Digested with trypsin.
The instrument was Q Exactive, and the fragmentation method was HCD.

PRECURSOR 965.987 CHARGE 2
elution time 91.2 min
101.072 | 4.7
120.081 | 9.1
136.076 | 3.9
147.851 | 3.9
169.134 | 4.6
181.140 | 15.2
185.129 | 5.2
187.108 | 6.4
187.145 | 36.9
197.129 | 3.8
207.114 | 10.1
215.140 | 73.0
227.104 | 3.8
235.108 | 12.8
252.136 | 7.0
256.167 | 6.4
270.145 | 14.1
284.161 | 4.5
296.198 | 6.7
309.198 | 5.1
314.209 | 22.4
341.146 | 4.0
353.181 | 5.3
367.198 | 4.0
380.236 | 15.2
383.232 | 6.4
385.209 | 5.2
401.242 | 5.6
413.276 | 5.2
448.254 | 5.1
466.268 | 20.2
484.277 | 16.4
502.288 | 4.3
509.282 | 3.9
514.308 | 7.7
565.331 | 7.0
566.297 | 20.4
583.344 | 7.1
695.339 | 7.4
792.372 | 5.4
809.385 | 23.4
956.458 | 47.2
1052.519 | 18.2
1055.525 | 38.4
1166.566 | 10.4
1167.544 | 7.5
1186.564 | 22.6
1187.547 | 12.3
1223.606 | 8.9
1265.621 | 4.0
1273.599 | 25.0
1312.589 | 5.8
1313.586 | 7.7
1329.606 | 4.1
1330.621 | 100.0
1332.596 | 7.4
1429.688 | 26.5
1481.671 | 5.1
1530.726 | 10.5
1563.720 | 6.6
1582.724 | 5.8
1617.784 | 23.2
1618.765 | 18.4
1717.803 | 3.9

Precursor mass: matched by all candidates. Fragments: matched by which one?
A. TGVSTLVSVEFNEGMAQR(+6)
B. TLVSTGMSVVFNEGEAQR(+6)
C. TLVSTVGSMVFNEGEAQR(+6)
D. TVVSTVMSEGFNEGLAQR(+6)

TLVSTVGSMVFNEGEAQR(+6), option C.

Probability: 99%
Interpreted peaks:
101.072  imm Q
120.081  imm F
181.140  y1
187.108  int. VS
187.145  a2
197.129  b2-H2O
215.140  b2
296.198  b3-H2O
309.198  y2
314.209  b3
380.236  y3
383.232  b4-H2O
401.242  b4
484.277  b5-H2O
502.288  b5
509.282  y4
566.297  y5
583.344  b6-H2O
695.339  y6
809.385  y7
956.458  y8
1055.525  y9
1186.564  y10
1273.599  y11
1313.586  y12-NH3
1330.621  y12
1429.688  y13
1530.726  y14